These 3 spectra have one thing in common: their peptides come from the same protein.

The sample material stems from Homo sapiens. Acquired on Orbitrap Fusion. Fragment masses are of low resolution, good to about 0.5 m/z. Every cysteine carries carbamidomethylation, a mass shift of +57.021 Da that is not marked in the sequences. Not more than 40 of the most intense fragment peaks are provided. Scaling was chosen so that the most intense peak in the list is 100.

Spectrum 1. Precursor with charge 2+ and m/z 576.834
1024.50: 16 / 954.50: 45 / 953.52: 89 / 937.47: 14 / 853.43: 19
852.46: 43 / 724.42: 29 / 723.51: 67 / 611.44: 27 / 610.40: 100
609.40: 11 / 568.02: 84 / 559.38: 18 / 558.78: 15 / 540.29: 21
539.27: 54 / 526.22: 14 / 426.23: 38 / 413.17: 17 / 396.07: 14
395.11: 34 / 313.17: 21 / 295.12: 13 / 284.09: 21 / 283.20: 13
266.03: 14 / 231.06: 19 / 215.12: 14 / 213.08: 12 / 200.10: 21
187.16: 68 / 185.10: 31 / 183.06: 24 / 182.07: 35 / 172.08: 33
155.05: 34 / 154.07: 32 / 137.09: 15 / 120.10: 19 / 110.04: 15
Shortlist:
1) QATELALLQR(+10) (0.99)
Annotation: 185.10 -> y1 +R(+10), 313.17 -> y2 +Q, 426.23 -> y3 +L, 539.27 -> y4 +L, 610.40 -> y5 +A, 723.51 -> y6 +L, 852.46 -> y7 +E, 953.52 -> y8 +T, 1024.50 -> y9 +A, 200.10 -> b2 +QA, 295.12 -> y2-H2O, 182.07 -> b2-H2O, 283.20 -> b3-H2O, 284.09 -> b3-NH3, 413.17 -> b4-NH3, 526.22 -> b5-NH3, 172.08 -> a2, 568.02 -> parent-H2O++, 540.29 -> y4 isotope, 611.44 -> y5 isotope, 724.42 -> y6 isotope, 853.43 -> y7 isotope, 954.50 -> y8 isotope

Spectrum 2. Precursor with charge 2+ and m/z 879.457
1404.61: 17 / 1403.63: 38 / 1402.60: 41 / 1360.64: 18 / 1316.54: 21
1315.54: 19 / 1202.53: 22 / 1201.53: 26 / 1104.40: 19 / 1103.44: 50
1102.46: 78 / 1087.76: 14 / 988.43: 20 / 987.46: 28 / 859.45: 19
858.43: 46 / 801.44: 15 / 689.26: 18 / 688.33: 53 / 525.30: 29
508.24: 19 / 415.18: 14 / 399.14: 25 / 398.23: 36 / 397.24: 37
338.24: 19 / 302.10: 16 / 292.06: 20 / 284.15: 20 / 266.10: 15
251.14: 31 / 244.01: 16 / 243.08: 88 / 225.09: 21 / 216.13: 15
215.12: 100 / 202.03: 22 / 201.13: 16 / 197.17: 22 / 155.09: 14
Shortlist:
1) ELLSNVDEGIYQLEK(+8) (0.99)
Annotation: 155.09 -> y1 +K(+8), 284.15 -> y2 +E, 397.24 -> y3 +L, 525.30 -> y4 +Q, 688.33 -> y5 +Y, 801.44 -> y6 +I, 858.43 -> y7 +G, 987.46 -> y8 +E, 1102.46 -> y9 +D, 1201.53 -> y10 +V, 1315.54 -> y11 +N, 1402.60 -> y12 +S, 243.08 -> b2 +EL, 266.10 -> y2-H2O, 508.24 -> y4-NH3, 225.09 -> b2-H2O, 338.24 -> b3-H2O, 215.12 -> a2, 415.18 -> a4, 689.26 -> y5 isotope, 859.45 -> y7 isotope, 988.43 -> y8 isotope, 1103.44 -> y9 isotope, 1202.53 -> y10 isotope, 1403.63 -> y12 isotope

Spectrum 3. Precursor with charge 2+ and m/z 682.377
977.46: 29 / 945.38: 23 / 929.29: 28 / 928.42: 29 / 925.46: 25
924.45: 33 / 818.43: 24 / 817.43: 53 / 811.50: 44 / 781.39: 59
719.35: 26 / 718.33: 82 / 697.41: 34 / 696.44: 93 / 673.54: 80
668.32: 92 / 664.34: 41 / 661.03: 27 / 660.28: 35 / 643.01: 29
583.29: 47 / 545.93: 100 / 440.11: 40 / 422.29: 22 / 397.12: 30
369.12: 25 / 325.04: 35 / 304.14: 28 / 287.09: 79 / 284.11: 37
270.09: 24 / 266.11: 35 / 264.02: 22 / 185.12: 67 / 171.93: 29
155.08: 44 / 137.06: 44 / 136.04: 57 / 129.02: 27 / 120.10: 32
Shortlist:
1) GTDR(+10)LDLPVTTR(+10) (0.99)
Annotation: 185.12 -> y1 +R(+10), 583.29 -> y5, 696.44 -> y6 +L, 811.50 -> y7 +D, 924.45 -> y8 +L, 545.93 -> y9++ +R(+10), 440.11 -> b4, 668.32 -> b6 +LD, 781.39 -> b7 +L, 977.46 -> b9 +PV, 369.12 -> y3-H2O, 422.29 -> b4-H2O, 673.54 -> parent-H2O++, 697.41 -> y6 isotope, 925.46 -> y8 isotope

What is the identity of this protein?
Rho guanine nucleotide exchange factor 2 (ARHGEF2, Q92974).

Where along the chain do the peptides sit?
ELLSNVDEGIYQLEK (424-438), QATELALLQR (800-809), GTDRLDLPVTTR (905-916).

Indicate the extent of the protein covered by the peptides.
Covered: 37 of 986 residues = 4%.